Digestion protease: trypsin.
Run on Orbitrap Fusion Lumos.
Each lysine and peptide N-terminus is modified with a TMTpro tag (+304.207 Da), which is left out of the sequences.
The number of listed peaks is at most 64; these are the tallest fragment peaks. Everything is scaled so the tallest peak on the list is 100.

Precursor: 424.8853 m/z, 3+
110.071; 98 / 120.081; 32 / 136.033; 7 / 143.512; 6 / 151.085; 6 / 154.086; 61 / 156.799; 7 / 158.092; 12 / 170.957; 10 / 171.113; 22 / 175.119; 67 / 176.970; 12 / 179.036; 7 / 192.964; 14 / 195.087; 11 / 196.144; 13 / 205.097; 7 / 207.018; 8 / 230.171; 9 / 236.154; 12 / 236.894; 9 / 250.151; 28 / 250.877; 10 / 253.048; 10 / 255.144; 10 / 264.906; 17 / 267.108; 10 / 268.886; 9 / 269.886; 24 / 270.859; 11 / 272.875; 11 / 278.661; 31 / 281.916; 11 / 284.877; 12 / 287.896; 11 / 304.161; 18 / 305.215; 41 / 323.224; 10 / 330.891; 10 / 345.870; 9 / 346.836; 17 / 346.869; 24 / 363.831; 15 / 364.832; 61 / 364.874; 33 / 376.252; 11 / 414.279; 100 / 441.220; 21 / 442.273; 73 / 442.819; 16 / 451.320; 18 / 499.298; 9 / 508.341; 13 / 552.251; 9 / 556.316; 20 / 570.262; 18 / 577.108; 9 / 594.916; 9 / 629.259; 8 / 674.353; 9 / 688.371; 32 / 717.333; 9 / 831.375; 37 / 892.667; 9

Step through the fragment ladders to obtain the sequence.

A neutral mass of 1271.634 Da follows from the precursor at m/z 424.8853 with charge 3+.

y series, reading in from the C-terminus, initial value water plus a proton (19.018):
y1 175.119: +156.101 = R
y2 304.161: +129.042 = E
y3 441.220: +137.059 = H
y4 570.262: +129.042 = E
y5 717.333: +147.071 = F
y 831.375: +114.042 = possibly N, or G + G
From the final y ion to the whole peptide (MH+): 441.27 = H with the terminal +304.21

From the N-terminus, the b series, with one proton (1.007) as its origin:
b1 442.273: +441.266 = H with the terminal +304.21
b2 499.298: +57.025 = G
b3 556.316: +57.018 = G

The peptide HGGFEHER is the match, with a theoretical mass of 1271.633 Da.

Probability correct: 0.99
Fragment assignments:
  175.119 y(1)
  304.161 y(2)
  441.220 y(3)
  570.262 y(4)
  717.333 y(5)
  831.375 y(7)
  442.273 b(1)
  499.298 b(2)
  250.151 b(2)^2
  556.316 b(3)
  278.661 b(3)^2
  158.092 y(1)-17
  552.251 y(4)-18
  414.279 a(1)
  205.097 internal-GF
  267.108 internal-EH
  110.071 imm(H)
  120.081 imm(F)
  305.215 whole tag